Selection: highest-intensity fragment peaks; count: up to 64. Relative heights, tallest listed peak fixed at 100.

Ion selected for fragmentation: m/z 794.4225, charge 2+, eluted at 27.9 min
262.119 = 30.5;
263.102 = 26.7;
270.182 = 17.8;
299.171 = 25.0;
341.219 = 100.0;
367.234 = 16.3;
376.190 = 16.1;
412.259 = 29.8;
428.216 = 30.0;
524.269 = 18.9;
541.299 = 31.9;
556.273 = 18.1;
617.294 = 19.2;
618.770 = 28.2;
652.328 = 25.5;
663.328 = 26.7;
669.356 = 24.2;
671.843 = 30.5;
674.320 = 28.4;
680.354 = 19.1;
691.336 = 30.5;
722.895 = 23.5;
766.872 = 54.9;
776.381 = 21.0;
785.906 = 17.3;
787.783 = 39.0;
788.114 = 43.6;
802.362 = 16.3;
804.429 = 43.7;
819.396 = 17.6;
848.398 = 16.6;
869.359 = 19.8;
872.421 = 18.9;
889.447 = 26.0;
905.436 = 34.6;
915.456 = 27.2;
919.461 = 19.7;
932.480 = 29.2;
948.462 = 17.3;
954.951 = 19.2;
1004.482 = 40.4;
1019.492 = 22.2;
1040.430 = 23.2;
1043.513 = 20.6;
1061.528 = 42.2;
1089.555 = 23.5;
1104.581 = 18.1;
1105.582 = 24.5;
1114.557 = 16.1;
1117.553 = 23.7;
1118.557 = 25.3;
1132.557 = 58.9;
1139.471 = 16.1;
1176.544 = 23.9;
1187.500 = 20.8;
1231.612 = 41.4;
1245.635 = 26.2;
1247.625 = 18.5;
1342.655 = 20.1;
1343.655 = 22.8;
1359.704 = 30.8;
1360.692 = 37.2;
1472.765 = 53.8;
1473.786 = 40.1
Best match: INLAEQGYDLNKIP (0.99)
Calculated monoisotopic mass: 1586.8304 Da; Precursor mass error: +0.0 ppm; Explained intensity: 41%; Bond coverage: 11 of 13; Source protein: Mutual gliding-motility protein MglA (mglA, Q1DB04); Neutral mass: 1586.830 Da
Interpreted peaks: 299.171 [internal NLA] | 341.219 [b3+] | 412.259 [b4+] | 428.216 [internal NLAE] | 524.269 [y9++] | 541.299 [b5+] | 652.328 [b6-NH3+] | 669.356 [b6+] | 671.843 [b12-NH3++] | 680.354 [b12++] | 785.906 [prec-NH3++] | 872.421 [b8-NH3+] | 889.447 [b8+] | 1004.482 [b9+] | 1089.555 [a10+] | 1117.553 [b10+] | 1118.557 [b10+ iso1] | 1231.612 [b11+] | 1247.625 [y11+] | 1342.655 [b12-NH3+] | 1343.655 [b12-NH3+ iso1] | 1359.704 [b12+] | 1360.692 [y12+] | 1472.765 [b13+]

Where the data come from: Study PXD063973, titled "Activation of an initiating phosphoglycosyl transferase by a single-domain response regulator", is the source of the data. The sample under study is from Myxococcus xanthus DK 1622. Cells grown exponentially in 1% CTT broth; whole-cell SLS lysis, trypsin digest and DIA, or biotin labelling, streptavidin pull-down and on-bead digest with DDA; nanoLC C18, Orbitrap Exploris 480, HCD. Digested with trypsin. Peptides were fragmented with HCD and the spectra were recorded on Orbitrap Exploris 480.